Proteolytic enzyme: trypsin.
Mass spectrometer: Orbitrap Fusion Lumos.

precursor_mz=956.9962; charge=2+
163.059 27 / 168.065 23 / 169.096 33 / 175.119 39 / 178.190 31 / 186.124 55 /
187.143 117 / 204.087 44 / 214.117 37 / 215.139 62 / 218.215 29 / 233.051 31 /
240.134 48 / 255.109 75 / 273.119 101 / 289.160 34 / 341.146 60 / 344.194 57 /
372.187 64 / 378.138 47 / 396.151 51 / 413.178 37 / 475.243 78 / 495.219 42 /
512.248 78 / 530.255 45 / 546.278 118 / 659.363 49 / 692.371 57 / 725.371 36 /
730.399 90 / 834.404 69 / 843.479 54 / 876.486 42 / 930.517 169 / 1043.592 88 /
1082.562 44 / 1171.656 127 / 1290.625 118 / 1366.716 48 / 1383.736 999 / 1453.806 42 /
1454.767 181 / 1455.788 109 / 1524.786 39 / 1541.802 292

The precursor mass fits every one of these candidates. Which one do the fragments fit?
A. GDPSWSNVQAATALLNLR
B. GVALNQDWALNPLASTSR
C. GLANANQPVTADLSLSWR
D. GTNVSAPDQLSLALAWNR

Option D: GTNVSAPDQLSLALAWNR. Matched b and y ions per candidate: 1 for A, 1 for B, 1 for C and 17 for D.

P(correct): 99%
Peak annotations: 1383.736 = y12, 1541.802 = y14, 1454.767 = y13, 930.517 = y8, 1171.656 = y10, 546.278 = y4, 273.119 = b3, 730.399 = y6, 1043.592 = y9, 475.243 = y3, 512.248 = b6-H2O, 255.109 = b3-H2O, 372.187 = b4, 341.146 = PDQ internal, 344.194 = a4, 692.371 = y12²⁺, 186.124 = NV-CO internal, 843.479 = y7, 659.363 = y5, 1366.716 = y12-NH3, 530.255 = b6, 175.119 = y1, 1524.786 = y14-NH3, 214.117 = NV internal, 289.160 = y2, 169.096 = AP internal